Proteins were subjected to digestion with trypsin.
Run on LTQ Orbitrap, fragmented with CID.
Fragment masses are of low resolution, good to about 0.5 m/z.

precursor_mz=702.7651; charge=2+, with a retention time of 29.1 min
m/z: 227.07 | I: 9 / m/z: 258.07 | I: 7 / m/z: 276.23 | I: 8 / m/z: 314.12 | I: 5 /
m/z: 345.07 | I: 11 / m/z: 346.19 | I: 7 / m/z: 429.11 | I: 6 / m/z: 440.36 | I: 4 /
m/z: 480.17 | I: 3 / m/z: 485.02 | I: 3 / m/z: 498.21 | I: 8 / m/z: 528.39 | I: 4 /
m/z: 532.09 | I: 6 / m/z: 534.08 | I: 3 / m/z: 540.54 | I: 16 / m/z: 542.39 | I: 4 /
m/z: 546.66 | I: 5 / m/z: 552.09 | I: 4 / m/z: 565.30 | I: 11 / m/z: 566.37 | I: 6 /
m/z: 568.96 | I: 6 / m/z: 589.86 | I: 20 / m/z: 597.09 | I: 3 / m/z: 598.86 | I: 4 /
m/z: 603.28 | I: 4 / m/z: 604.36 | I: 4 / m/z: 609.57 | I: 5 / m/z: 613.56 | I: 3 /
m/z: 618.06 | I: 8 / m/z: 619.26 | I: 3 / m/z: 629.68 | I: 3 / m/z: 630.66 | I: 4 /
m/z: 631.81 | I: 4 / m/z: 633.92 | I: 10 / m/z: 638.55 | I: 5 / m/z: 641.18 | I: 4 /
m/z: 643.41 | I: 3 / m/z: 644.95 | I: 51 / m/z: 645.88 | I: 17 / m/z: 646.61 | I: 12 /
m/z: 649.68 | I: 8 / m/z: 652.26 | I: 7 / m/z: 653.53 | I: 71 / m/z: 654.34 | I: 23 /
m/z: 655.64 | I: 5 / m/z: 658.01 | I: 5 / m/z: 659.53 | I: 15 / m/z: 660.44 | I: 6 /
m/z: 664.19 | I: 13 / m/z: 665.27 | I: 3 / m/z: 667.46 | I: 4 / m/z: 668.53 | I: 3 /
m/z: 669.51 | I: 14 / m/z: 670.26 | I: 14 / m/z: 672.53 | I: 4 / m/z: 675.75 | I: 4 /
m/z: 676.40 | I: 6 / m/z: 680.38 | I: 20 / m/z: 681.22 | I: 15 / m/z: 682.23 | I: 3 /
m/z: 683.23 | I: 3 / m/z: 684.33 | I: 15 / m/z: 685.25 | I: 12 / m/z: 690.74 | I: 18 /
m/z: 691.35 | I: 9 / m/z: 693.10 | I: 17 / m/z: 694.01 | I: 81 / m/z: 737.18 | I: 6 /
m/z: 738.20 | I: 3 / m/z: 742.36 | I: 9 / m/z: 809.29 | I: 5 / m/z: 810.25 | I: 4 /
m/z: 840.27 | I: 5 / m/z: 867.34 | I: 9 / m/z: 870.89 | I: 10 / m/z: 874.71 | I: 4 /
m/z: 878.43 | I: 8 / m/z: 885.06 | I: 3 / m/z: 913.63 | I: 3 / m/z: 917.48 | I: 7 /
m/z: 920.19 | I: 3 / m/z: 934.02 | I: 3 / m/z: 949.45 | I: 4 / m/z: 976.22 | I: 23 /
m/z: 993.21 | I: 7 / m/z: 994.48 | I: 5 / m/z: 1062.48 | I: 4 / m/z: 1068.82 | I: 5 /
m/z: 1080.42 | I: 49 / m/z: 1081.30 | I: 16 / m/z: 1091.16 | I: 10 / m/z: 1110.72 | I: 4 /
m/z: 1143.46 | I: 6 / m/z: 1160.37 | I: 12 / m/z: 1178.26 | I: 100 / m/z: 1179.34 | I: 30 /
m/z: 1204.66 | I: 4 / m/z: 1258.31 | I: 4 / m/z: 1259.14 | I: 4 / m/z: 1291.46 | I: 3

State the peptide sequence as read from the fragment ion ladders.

At charge 2+, a precursor m/z of 702.7651 gives a neutral mass of 1403.516 Da.

y series (read from the C-terminus; start 19.018, water plus a proton):
y2 276.23: +257.21 = a gap (could be A + W, or C(+57.02) + P, or E + K/Q, or R + T, in either order)
y4 565.30: +289.07 = a gap (could be C(+57.02) + E, in either order)
y5 680.38: +115.08 = D
y6 809.29: +128.91 = E
y ion 976.22: +166.93 = unidentified residues
y ion 1091.16: +114.94 = D
y ion 1178.26: +87.10 = S
y ion 1291.46: +113.20 = L/I
The gap from the last y ion to the whole peptide (MH+) is 113.06, which corresponds to L/I

The b-ion series, read from the N-terminus, with a start of 1.007 (one proton):
b2 227.07: +226.06 = a gap (could be E + P, or L/I + L/I, in either order)
b3 314.12: +87.05 = S
b4 429.11: +114.99 = D
b ion 840.27: +411.16 = unidentified residues
b ion 1258.31: +418.04 = unidentified residues
Subtracting water and the last b ion from MH+: 128.20 = K/Q

From b 1258.31, y 276.23 and the neutral mass: 129.01 = E

Result: LLSD{166.93}ED{289.07}E(K/Q), incomplete where a mass is shown. Each L may be isoleucine.

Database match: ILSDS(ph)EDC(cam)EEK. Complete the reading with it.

Gap 166.93 -> S(ph) (166.998)
Gap 289.07 -> C(cam)E (289.073)
Its calculated mass is 1403.516 Da, and the precursor gives 1403.516.

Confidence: 99%
What each peak is:
- b2, 227.07
- y2-H2O, 258.07
- y2, 276.23
- b3, 314.12
- b4, 429.11
- b5-H3PO4, 498.21
- y4, 565.30
- y9^2, 589.86
- y10^2, 646.61
- precursor-H3PO4^2, 653.53
- y5, 680.38
- precursor-H2O^2, 694.01
- b7-H3PO4, 742.36
- y6, 809.29
- y6 iso1, 810.25
- b7, 840.27
- y7-H3PO4, 878.43
- y7, 976.22
- y8-H3PO4, 993.21
- y9-H3PO4, 1080.42
- y9-H3PO4 iso1, 1081.30
- y8, 1091.16
- b10-H3PO4 or y9-H2O, 1160.37
- y9, 1178.26
- y9 iso1, 1179.34
- b10, 1258.31
- b10 iso1, 1259.14
- y10, 1291.46